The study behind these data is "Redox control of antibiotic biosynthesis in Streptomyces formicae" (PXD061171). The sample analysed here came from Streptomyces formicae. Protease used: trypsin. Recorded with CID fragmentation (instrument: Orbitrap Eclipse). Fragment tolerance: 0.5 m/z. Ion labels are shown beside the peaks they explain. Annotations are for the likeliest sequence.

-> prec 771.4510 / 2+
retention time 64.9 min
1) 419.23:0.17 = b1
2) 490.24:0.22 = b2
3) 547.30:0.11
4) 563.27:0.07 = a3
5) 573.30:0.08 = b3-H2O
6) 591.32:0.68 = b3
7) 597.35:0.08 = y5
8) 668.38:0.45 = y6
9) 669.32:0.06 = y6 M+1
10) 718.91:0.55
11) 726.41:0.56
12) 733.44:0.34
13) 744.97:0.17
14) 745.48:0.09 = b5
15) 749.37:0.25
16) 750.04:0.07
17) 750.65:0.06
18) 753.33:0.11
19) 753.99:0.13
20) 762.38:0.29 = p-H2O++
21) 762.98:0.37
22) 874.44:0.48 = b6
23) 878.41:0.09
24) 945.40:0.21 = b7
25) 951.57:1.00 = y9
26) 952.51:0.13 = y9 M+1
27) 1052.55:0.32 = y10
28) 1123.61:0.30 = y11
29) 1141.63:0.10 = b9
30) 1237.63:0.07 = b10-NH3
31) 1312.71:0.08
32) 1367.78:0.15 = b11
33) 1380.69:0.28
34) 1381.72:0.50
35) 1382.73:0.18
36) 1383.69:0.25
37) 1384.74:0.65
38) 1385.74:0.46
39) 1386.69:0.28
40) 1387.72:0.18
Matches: {"[TMTpro]-NATPGEAPVLLR": "99%"}
Mods: a TMTpro tag on the N-terminus
Calculated mass: 1540.8898 Da
Error: -1.5 ppm
Bond coverage: 8 of 11
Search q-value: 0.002
Protein match: 3-hydroxyisobutyryl-CoA hydrolase (KY5_0408, A0A291Q1R3)
Observed mass: 1540.887 Da
Peptide ends: one end was not made by the enzyme
Order not shown by the fragments: P4-G5, P8-V9